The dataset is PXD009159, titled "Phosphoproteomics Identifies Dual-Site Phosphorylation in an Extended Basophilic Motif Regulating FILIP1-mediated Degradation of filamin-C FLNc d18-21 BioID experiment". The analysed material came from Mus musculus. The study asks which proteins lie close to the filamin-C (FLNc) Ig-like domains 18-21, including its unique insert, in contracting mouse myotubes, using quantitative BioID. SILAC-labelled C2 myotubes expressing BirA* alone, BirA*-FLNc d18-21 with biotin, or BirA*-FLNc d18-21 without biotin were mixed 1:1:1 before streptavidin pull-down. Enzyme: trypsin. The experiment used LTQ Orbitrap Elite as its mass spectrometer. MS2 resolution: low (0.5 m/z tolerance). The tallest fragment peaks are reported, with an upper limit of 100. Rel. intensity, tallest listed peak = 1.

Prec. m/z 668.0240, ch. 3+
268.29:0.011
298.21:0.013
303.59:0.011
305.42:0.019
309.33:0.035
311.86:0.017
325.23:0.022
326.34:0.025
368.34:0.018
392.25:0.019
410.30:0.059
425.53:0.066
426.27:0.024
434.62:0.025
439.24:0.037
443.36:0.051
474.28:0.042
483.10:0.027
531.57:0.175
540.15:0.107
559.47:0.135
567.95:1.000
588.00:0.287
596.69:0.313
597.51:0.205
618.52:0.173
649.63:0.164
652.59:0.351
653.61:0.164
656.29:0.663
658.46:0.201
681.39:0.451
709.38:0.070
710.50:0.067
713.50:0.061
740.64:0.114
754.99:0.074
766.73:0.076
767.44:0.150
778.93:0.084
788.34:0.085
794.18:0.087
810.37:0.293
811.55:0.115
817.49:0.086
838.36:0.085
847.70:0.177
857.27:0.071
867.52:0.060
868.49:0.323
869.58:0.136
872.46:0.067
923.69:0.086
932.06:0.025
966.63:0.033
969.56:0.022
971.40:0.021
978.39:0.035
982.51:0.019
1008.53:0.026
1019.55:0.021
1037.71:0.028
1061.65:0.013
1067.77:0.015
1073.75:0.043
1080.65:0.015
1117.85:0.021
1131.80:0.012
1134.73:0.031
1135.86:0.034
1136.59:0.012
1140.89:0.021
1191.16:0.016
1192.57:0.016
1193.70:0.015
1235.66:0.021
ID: GSR(+10.01)VDIETPNLEGTLTGPK(+8.01)
Estimated probability: 99%
Modified residues: a heavy SILAC label on R3 and a heavy SILAC label on K19
Formula: C72[13C]12H142N18[15N]6O31
Calculated mass: 2001.0498 Da
Precursor mass error: +0.2 ppm
Explained intensity: 56%
Protein: AHNAK nucleoprotein (Ahnak, E9Q616)
Position in protein: 544-562
Species: Mus musculus
Measured neutral mass: 2001.050 Da
Explained peaks: y3 (309.33); y7 (681.39); y8 (810.37); y9 (923.69); y10 (1037.71); y11 (1134.73); y11++ (567.95); y12 (1235.66); y12++ (618.52); b7 (767.44); b8 (868.49); b10++ (540.15); b11++ (596.69); b14++ (740.64); b16++ (847.70); b10-H2O++ (531.57); b11-H2O++ (588.00); b12-H2O++ (652.59); y8 M+1 (811.55); b8 M+1 (869.58)